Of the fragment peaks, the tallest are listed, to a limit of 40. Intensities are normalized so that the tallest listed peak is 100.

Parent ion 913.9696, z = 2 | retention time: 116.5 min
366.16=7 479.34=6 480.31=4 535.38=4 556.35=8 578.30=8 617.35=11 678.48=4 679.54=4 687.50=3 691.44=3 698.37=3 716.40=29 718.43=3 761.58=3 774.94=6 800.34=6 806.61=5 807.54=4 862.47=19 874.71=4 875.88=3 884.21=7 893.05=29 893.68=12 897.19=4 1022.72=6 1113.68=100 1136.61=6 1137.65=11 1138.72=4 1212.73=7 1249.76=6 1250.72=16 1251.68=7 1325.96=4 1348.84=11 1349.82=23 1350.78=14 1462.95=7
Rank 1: [+43.0058]-GQHIVLDVEDGEFVVK
ID confidence: weak
Measured neutral mass: 1825.925 Da
Labelled peaks: b(3)+ (366.16), b(4)+ (479.34), b(5)+ (578.30), y(6)+ (678.48), b(6)+ (691.44), y(14)++ (800.34), b(7)+ (806.61), y(10)+ (1136.61), y(11)+ (1249.76), y(12)+ (1348.84)

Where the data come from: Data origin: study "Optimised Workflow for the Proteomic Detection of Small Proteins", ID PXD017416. The sample material stems from Bacillus subtilis subsp. subtilis str. 168. Cells sonicated; optional small-protein enrichment on 8.5 nm pore styrene-divinylbenzene resin; TCEP/iodoacetamide; digestion with trypsin, Lys-C or Arg-C (RapiGest in main experiment); C18 tips; nanoLC C18 20 cm; top20 CID on Orbitrap Elite or top10 HCD on Q Exactive. The sample: strain: 168 trp+; material: cells; extract: Lys-C digest; method: LTQ Orbitrap Elite, CID. The digesting enzyme was trypsin. Fragmented by CID. Fragment m/z values are accurate only to about 0.5.